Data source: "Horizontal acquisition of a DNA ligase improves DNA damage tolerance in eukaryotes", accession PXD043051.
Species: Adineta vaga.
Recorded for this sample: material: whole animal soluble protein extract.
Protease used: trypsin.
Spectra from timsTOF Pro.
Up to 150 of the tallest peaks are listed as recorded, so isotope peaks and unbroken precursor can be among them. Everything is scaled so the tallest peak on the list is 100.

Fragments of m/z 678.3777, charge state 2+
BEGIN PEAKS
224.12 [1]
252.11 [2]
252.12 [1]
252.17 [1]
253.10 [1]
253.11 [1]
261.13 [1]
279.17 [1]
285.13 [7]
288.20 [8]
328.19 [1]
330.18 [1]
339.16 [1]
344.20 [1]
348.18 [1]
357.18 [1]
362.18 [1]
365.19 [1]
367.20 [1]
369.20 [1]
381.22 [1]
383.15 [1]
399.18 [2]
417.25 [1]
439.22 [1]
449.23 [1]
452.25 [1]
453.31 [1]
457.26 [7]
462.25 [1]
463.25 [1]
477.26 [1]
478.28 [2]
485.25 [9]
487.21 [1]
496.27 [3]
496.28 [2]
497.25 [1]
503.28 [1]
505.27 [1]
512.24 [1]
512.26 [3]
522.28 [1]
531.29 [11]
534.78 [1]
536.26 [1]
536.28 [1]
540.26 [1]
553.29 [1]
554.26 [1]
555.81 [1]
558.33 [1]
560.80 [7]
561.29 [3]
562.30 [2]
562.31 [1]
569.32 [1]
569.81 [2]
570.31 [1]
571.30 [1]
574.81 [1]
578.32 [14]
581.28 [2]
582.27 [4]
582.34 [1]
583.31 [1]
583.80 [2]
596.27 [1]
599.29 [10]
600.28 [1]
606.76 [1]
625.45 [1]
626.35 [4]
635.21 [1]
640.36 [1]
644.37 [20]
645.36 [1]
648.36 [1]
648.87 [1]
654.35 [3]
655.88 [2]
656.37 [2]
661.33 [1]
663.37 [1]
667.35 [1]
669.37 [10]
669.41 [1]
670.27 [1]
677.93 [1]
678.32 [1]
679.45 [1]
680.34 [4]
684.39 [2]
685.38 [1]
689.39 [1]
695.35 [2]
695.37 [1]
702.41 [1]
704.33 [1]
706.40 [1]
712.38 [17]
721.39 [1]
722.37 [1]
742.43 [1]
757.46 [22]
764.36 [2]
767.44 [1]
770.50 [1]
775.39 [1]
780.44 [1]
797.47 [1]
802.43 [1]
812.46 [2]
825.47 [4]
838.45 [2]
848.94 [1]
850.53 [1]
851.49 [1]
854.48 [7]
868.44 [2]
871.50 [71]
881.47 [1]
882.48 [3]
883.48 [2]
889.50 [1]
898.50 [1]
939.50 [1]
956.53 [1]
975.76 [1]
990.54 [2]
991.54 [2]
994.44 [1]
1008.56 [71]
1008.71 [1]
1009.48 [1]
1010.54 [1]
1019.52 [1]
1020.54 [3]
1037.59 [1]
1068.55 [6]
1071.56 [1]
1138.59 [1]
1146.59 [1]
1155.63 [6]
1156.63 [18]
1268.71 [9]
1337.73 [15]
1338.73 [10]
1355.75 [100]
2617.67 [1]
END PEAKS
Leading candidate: SLFHNIINELR 0.50; or SIFHNIINELR 0.50
Neutral mass: 1354.741 Da
Annotation (best match): 1355.75: precursor, 871.50: y7, 1008.56: y8, 757.46: y6, 644.37: y5, 712.38: b6, 578.32: y9^2, 531.29: y4, 599.29: b5, 669.37: precursor-H2O^2, 1268.71: y10, 485.25: b4, 288.20: y2, 457.26: a4, 854.48: y7-NH3, 285.13: internal FH, 1068.55: b9, 1155.63: y9, 825.47: b7, 582.27: b5-NH3, 512.26: internal LFHN, 496.27: y8-NH3^2, 695.35: b6-NH3, 252.11: internal HN, 478.28: internal HNII, 581.28: b5-H2O, 569.81: y9-NH3^2, 939.50: b8, 534.78: b9^2, 571.30: a5, 569.32: y9-H2O^2, 348.18: b6-NH3^2, 330.18: b3-H2O, 570.31: y9-NH3^2 isotope, 357.18: internal INE, 417.25: y3, 797.47: a7, 365.19: internal HNI